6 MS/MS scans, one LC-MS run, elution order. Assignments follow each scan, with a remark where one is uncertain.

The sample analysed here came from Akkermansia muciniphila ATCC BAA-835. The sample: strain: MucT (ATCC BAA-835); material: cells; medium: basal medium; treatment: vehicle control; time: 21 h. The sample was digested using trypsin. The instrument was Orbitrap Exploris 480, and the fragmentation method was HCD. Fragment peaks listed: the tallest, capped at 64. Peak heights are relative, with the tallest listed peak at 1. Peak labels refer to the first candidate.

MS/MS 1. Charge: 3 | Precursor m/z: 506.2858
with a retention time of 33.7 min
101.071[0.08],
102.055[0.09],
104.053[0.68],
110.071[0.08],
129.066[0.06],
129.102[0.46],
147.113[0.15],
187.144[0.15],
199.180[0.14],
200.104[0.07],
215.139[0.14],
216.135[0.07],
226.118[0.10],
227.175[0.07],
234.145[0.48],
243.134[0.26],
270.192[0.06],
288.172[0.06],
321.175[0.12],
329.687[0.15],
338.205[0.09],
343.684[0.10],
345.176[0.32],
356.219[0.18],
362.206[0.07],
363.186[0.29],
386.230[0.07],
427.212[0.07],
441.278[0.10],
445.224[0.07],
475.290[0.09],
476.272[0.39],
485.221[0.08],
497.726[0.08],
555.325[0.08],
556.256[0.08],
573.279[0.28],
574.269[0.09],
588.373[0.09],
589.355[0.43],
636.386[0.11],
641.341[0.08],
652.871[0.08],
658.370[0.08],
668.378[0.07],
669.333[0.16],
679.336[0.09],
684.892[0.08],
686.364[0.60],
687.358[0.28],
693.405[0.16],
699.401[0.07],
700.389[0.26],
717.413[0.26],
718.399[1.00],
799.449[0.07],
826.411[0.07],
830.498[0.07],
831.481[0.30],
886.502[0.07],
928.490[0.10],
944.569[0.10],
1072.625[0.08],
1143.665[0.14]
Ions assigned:
101.071: Q immonium
102.055: E immonium
104.053: M immonium
129.102: y1-18
147.113: y1
199.180: internal LI-28
200.104: internal AQ
215.139: internal IE-28
216.135: y2-18
227.175: internal LI
234.145: y2
243.134: internal IE
338.205: internal LIE-18
343.684: b6^2+
345.176: y3-18
356.219: internal LIE
363.186: y3
427.212: b4-18
445.224: b4
476.272: y4
556.256: b5-17
573.279: b5
589.355: y5
636.386: y11^2+
658.370: a6
669.333: b6-17
684.892: y12-17^2+
686.364: b6
693.405: y12^2+
700.389: y6-18
718.399: y6
799.449: b7
831.481: y7
928.490: b8
944.569: y8
1072.625: y9
1143.665: y10
Match: MNKAQLIELIQ(deam)SK, probability 98%
Formula: C66H117N17O21S; Bonds covered: 12 of 12

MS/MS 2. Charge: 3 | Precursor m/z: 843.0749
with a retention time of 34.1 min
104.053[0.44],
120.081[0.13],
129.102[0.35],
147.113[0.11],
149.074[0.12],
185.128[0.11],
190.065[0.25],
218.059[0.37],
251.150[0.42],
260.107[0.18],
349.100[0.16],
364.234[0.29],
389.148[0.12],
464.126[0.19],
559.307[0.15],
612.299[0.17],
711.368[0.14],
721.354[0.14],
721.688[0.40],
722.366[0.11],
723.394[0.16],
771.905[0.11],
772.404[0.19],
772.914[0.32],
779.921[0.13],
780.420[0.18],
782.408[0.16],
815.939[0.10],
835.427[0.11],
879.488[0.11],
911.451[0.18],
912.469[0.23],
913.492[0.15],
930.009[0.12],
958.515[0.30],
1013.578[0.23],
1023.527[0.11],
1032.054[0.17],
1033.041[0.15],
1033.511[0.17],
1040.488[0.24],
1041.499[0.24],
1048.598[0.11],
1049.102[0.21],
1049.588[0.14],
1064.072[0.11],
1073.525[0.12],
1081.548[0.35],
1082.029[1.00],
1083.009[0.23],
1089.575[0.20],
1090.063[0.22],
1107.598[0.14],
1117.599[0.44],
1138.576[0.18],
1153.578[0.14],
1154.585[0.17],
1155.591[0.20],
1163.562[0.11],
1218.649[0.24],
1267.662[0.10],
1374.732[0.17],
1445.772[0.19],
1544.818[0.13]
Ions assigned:
104.053: M immonium
120.081: F immonium
129.102: y1-18
147.113: y1
190.065: a2
218.059: b2
349.100: b3
464.126: b4
559.307: y11^2+
723.394: y15^2+
772.914: y16^2+
835.427: y8
879.488: y18^2+
930.009: y19^2+
958.515: y20^2+
1023.527: y21-17^2+
1032.054: y21^2+
1089.575: y22^2+
1117.599: y11
1218.649: y12
1374.732: y14
1445.772: y15
1544.818: y16
Match: NCMDFGTNVVAGVTPGKGGQLFEGK via the M+1 peak, probability 99%
Formula: C109H172N30O35S2; Bonds covered: 13 of 24

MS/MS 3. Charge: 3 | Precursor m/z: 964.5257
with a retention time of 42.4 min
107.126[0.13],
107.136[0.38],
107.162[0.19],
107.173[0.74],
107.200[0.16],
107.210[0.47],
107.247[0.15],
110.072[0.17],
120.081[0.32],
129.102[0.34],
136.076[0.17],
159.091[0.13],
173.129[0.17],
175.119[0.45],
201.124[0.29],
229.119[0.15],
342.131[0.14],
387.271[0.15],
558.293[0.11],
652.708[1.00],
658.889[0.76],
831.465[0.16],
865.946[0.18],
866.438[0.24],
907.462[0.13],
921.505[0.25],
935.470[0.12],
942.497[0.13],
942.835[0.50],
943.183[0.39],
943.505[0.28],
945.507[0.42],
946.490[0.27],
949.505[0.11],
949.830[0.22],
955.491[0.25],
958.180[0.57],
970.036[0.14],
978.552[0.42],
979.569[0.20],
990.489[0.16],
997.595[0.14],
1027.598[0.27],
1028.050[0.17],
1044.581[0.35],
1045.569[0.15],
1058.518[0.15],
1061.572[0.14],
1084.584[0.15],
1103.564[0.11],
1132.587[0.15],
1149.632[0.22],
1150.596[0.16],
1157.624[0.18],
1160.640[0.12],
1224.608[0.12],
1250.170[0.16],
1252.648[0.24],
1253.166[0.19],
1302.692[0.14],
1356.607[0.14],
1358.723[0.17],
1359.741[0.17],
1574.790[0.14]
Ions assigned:
120.081: F immonium
136.076: Y immonium
175.119: y1
201.124: a2
229.119: b2
387.271: y3
558.293: b5-18
658.889: y11^2+
865.946: b15^2+
907.462: a8
935.470: b8
958.180: parent-18^3+
970.036: y17-17^2+
978.552: y17^2+
997.595: y9
1149.632: y20-17^2+
1252.648: b22^2+
1358.723: b24^2+
1574.790: b14
Match: EVFSIMLDGTRIPDRYPIGTLEVIR via the M+1 peak, probability 90%
Formula: C130H212N34O38S; Bonds covered: 7 of 24

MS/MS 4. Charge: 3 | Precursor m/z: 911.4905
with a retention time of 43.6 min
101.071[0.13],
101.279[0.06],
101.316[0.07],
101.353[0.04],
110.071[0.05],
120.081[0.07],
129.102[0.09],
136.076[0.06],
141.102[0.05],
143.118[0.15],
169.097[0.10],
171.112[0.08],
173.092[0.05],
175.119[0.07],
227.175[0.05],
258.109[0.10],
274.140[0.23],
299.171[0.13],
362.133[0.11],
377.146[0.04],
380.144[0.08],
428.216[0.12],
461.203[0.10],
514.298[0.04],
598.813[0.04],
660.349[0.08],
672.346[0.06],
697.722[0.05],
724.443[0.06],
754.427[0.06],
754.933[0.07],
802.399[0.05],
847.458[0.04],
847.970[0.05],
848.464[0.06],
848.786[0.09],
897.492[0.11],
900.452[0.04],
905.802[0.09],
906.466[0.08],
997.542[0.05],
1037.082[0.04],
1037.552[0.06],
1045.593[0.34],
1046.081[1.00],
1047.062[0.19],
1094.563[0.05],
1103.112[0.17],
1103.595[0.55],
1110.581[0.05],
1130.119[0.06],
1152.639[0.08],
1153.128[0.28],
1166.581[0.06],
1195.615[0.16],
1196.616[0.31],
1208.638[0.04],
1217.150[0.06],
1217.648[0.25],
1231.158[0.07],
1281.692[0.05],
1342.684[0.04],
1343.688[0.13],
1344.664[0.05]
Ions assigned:
101.071: Q immonium
110.071: H immonium
120.081: F immonium
143.118: a2
171.112: b2
175.119: y1
299.171: b3
428.216: b4
754.427: y12^2+
754.933: y12^2+ isotope
847.458: y14^2+
897.492: y7
1037.082: y18-17^2+
1045.593: y18^2+
1094.563: y19-17^2+
1103.112: y19^2+
1152.639: y20^2+
1208.638: y21-17^2+
1217.150: y21^2+
1217.648: y21^2+ isotope
Match: GIQEVDPSLVADQVRINLEHFPVR via the M+1 peak, probability 20% / GIQEVDPSLVADQVRIN(deam)LEHFPVR, probability 10% / GIQEVDPSLVADQ(deam)VRINLEHFPVR, probability 10%

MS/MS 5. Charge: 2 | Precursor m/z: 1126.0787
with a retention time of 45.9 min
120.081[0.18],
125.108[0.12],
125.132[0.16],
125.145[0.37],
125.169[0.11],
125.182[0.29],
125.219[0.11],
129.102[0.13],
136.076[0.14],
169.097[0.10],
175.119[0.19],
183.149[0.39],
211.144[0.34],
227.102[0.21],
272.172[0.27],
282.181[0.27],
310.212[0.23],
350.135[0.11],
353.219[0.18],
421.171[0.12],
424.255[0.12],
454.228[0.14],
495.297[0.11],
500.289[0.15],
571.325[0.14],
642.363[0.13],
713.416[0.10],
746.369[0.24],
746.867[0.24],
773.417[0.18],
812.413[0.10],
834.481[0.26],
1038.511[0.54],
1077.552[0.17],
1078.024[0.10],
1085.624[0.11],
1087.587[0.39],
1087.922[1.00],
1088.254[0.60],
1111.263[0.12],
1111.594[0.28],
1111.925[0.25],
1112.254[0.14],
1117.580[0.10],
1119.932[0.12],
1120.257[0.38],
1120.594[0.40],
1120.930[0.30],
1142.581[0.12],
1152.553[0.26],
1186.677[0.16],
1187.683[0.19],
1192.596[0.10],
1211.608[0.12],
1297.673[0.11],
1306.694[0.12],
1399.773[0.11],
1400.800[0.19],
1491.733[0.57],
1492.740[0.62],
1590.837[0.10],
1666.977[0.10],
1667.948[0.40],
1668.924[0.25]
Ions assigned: no ion series assigned
Match: none found

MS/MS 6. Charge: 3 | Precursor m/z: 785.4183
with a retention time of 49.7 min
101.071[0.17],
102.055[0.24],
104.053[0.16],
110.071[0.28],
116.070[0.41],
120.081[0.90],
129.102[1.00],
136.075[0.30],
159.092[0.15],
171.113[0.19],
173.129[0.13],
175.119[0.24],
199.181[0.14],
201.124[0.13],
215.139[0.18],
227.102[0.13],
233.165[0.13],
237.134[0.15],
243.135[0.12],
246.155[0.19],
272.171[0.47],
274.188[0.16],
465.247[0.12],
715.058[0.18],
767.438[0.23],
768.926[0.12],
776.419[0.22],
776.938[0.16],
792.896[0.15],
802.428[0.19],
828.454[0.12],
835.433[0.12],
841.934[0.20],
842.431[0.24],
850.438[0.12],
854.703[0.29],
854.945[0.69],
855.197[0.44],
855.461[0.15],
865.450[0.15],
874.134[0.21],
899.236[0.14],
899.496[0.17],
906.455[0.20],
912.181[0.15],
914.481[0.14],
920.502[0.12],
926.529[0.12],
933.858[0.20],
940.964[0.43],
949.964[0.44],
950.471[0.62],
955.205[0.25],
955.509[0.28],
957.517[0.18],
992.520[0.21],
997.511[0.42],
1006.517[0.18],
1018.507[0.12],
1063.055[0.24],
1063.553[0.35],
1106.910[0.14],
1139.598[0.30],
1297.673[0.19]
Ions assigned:
101.071: Q immonium
102.055: E immonium
110.071: H immonium
116.070: y1
120.081: F immonium
237.134: b2
465.247: b4
841.934: b15^2+
842.431: b15^2+ isotope
906.455: b16^2+
940.964: b17-18^2+
949.964: b17^2+
950.471: b17^2+ isotope
997.511: b18-18^2+
1006.517: b18^2+
1063.055: b19^2+
1063.553: b19^2+ isotope
Match: HVLDQFGDETIRTAVESIILP via the M+1 peak, probability 90%
Formula: C105H169N27O34; Bonds covered: 8 of 20